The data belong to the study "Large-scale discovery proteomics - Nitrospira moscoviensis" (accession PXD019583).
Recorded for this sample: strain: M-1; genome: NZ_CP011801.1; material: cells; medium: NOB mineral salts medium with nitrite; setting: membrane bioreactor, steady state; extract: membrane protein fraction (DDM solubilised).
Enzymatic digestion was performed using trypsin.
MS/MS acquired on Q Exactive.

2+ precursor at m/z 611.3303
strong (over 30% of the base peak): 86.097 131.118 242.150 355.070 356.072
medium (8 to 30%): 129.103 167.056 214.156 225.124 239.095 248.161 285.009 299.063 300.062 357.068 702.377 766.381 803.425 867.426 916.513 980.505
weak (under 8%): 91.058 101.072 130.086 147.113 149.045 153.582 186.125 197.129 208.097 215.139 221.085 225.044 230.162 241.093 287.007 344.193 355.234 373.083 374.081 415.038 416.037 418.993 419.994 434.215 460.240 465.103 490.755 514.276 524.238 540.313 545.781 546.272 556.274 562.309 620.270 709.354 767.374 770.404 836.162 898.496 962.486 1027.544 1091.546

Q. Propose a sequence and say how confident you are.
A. IQLTGGKM(+15.99)ETK - confident

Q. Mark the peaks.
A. 86.097 imm. L/I | 101.072 imm. Q | 129.103 y1-H2O | 130.086 y1-NH3 | 147.113 y1 | 186.125 int GK | 197.129 int LT-H2O | 214.156 a2 | 215.139 int LT | 225.124 b2-NH3 | 242.150 b2 | 248.161 y2 | 344.193 int TGGK | 355.234 b3 | 434.215 y8²⁺ | 460.240 y4-CH4SO | 490.755 y9²⁺ | 524.238 y4 | 545.781 y10-H2O²⁺ | 546.272 y10-NH3²⁺ | 702.377 y7-CH4SO | 709.354 y6 | 766.381 y7 | 803.425 y8-CH4SO | 867.426 y8 | 916.513 y9-CH4SO | 962.486 y9-H2O | 980.505 y9 | 1091.546 y10-NH3

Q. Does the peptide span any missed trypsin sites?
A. The chain stayed uncut after K7, which makes 1.